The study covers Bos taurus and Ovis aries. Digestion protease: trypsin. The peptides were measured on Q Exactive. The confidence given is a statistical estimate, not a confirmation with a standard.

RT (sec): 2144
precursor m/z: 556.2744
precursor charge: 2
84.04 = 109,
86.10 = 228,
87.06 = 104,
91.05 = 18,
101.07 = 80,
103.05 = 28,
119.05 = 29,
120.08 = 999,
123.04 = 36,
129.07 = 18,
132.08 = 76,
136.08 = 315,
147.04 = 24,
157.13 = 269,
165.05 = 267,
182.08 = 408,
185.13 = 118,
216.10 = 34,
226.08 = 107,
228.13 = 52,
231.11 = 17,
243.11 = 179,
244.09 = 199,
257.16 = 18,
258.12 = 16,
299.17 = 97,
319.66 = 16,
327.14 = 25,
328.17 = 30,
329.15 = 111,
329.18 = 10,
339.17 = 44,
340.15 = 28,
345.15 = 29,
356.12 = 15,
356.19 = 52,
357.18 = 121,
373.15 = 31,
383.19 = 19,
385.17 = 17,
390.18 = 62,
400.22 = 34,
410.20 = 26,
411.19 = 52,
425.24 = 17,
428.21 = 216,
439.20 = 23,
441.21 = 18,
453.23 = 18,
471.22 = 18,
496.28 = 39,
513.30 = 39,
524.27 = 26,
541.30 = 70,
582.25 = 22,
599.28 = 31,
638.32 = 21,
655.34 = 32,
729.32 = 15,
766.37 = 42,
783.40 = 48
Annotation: y1 (182.08), y2 (329.15), b2 (185.13), b3 (299.17), b4 (428.21), b5 (541.30), b6 (655.34), b7 (783.40), y3-H2O (439.20), b4-H2O (410.20), b4-NH3 (411.19), b5-NH3 (524.27), b6-NH3 (638.32), b7-NH3 (766.37), a2 (157.13), a4 (400.22), a5 (513.30), int(NE-CO) (216.10), int(NE-H2O) (226.08), int(LN) (228.13), int(NQ) (243.11), int(NE) (244.09), int(LNE-H2O) (339.17), int(INQ) (356.19), int(LNE) (357.18), int(NQF) (390.18), int(NEIN) (471.22), immonium E-H2O (84.04), immonium L/I (86.10), immonium N (87.06), immonium Q (101.07), immonium F (120.08), immonium Y (136.08)
Putative peptide: ALNEINQFY, very high, 99%
Intensity explained: 82%; Cleavages seen: 7 of 8; Measured neutral mass: 1110.534 Da; Specificity: one end was not made by the enzyme; Stretches of unproven order: A1-L2